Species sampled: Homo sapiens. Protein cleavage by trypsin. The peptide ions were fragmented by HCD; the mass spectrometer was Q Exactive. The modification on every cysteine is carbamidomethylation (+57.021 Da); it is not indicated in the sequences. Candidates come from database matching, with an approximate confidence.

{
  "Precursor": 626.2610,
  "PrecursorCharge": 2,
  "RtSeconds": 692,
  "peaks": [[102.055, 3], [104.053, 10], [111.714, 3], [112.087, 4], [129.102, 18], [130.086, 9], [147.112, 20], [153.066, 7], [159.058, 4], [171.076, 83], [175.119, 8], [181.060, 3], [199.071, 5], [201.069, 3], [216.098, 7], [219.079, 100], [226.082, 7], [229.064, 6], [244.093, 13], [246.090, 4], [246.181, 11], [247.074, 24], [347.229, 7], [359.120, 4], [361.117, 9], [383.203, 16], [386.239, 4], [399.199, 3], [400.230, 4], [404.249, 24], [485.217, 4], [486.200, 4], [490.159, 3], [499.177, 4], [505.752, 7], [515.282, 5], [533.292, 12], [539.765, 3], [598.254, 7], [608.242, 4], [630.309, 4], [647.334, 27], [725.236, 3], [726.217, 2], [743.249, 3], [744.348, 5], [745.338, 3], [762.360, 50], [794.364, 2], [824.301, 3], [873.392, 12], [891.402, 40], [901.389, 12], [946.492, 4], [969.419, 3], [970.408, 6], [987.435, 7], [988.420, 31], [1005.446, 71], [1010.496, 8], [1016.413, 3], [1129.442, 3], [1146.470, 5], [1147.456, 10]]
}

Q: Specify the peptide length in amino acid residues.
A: It contains 11 residues.

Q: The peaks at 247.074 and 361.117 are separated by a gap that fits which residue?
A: Gap 114.043: asparagine (N), residue mass 114.043.

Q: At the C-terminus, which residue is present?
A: Residue: lysine (K).

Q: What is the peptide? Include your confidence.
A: DMNEDNEGTVK (prob. 0.99)

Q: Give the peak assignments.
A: 102.055 [imm E] | 104.053 [imm M] | 129.102 [y1-18] | 130.086 [y1-17] | 147.112 [y1] | 216.098 [NE-28 internal] | 219.079 [a2] | 226.082 [NE-18 internal] | 229.064 [b2-18] | 244.093 [NE internal] | 246.090 [MN internal] | 246.181 [y2] | 247.074 [b2] | 347.229 [y3] | 359.120 [NED internal] | 361.117 [b3] | 386.239 [y4-18] | 404.249 [y4] | 490.159 [b4] | 515.282 [y5-18] | 533.292 [y5] | 630.309 [y6-17] | 647.334 [y6] | 744.348 [y7-18] | 745.338 [y7-17] | 762.360 [y7] | 873.392 [y8-18] | 891.402 [y8] | 987.435 [y9-18] | 988.420 [y9-17] | 1005.446 [y9]

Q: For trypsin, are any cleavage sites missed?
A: None were missed.